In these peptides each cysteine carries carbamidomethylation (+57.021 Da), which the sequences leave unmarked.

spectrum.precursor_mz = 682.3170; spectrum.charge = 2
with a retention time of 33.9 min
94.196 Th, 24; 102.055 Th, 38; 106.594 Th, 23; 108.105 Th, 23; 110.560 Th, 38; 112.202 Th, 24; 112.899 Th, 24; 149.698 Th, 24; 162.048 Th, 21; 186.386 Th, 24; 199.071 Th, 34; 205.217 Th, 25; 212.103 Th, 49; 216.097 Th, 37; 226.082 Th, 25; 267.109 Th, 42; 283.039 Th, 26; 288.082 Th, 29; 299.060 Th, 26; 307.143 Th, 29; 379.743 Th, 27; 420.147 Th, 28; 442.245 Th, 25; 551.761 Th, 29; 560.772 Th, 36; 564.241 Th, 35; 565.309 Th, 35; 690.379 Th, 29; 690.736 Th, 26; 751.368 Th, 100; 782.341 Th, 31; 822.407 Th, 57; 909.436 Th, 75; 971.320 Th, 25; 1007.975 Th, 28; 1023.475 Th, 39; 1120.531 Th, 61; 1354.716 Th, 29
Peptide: NEPNSAGELNYR
Reliability: secure
Mods: none; Formula: C56H86N18O22; Theoretical neutral mass: 1362.6164 Da; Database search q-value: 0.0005; Taxon: Sparus aurata; Residues the ladder does not order: N1-E2, G7-E8, L9-R12
Peak assignments:
| m/z | ion |
|---|---|
| 565.309 | y(4) |
| 751.368 | y(6) |
| 822.407 | y(7) |
| 909.436 | y(8) |
| 1023.475 | y(9) |
| 1120.531 | y(10) |
| 560.772 | y(10) 2+ |
| 551.761 | y(10)-H2O 2+ |
| 226.082 | b(2)-H2O |
| 216.097 | a(2) |
| 102.055 | immonium E |

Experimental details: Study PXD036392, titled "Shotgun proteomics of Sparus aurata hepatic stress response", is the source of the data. This sample is of Sparus aurata origin. The sample: material: liver; trial: net handling; time: 45 days. The protein sample was treated with trypsin for digestion. The experiment used Q Exactive as its mass spectrometer.